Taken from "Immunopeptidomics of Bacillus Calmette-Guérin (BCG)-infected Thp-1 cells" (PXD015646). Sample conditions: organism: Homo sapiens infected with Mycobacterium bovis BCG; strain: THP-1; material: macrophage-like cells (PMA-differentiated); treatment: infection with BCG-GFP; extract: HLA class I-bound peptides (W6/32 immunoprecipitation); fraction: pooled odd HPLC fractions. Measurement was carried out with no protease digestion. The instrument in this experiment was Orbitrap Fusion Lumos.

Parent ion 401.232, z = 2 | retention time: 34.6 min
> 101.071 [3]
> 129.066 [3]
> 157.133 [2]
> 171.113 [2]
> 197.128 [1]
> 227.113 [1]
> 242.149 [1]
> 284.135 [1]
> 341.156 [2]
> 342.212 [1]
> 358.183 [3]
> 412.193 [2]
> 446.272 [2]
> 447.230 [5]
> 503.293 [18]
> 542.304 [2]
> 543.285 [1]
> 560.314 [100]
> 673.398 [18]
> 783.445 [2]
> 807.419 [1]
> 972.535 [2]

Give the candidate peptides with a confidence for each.
* GALGGSRAL: 95%

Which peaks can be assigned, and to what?
a2 at 101.071; b2 at 129.066; int(LG) at 171.113; b3 at 242.149; y3-NH3 at 342.212; int(GGSR) at 358.183; y4 at 446.272; y5 at 503.293; y6-H2O at 542.304; y6-NH3 at 543.285; y6 at 560.314; y7 at 673.398

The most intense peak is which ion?
Assignment for m/z 560.314: y6, i.e. the last 6 residues (GGSRAL), charge 1+.